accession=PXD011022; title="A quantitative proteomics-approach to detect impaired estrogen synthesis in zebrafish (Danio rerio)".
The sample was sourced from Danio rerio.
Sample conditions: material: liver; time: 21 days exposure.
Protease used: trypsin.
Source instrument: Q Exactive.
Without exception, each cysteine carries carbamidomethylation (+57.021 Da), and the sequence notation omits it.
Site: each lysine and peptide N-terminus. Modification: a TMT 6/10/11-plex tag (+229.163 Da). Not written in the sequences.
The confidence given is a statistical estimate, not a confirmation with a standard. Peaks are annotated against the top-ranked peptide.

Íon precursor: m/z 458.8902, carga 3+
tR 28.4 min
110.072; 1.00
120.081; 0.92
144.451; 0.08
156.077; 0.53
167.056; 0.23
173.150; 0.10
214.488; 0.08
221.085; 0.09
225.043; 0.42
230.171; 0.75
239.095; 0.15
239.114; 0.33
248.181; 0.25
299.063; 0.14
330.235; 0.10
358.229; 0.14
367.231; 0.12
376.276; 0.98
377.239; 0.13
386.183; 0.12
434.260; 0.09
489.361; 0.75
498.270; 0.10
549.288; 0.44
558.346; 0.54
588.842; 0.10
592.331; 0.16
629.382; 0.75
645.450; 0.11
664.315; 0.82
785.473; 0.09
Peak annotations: 156.08: y1 +H, 377.24: b1 +F, 434.26: b2 +G, 549.29: b3 +D, 664.32: b4 +D, 386.18: FTH internal, 110.07: Imm-H, 120.08: Imm-F, 230.17: whole tag
Potential peptides: {"FGDDAFTHVH": "99%"}
Molecular formula: C60[13C]4H88N15[15N]O18
Calculated mass: 1373.6567 Da
Explained intensity: 45%
Backbone bonds with an ion: 5 of 9
Protein match: Galectin (lgals2b, Q7SXJ0)
Protein's organism: Danio rerio
Measured neutral mass: 1373.649 Da
Termini: one end was not made by the enzyme
Order taken from the database: A5-V9